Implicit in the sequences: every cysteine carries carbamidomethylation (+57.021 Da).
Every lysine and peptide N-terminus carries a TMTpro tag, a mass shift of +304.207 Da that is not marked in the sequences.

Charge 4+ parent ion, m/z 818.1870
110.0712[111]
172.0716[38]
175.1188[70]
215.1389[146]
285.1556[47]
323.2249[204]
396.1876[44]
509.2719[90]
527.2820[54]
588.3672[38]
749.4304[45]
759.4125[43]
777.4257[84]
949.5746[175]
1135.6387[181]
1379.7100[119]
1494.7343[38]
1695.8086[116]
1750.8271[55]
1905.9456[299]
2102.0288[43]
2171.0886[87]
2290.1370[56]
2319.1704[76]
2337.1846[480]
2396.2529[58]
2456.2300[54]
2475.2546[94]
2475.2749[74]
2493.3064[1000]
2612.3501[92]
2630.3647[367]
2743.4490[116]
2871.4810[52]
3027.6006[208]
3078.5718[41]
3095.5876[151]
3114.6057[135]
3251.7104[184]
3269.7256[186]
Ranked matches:
1. EIGNLLHPSVPISNDEDADNKVER	0.90
Mods: only the fixed ones
Calculated monoisotopic mass: 3268.7185 Da
Explained intensity: 29%
Cleavages seen: 7 of 23
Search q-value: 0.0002
Organism: Rattus norvegicus
Observed mass: 3268.719 Da
Ion assignments: imm. H = 110.0712, y1+ = 175.1188, internal-IGN = 285.1556, y5+ = 949.5746, y7+ = 1135.6387, y9+ = 1379.7100, y10+ = 1494.7343, y12+ = 1695.8086, y14+ = 1905.9456, y17-H2O+ = 2171.0886, b23-NH3+ = 3078.5718, b23+ = 3095.5876, prec+ = 3269.7256

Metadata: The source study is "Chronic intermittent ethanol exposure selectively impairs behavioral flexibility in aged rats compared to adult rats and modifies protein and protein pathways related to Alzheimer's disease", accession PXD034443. The origin of the sample is Rattus norvegicus. Sample details: material: hippocampus; time: young adult (8 weeks old at start); tmt mix: ethanol gavage and water gavage rats; fraction: 22. Enzymatic digestion was performed using trypsin. Acquisition was done on Q Exactive HF.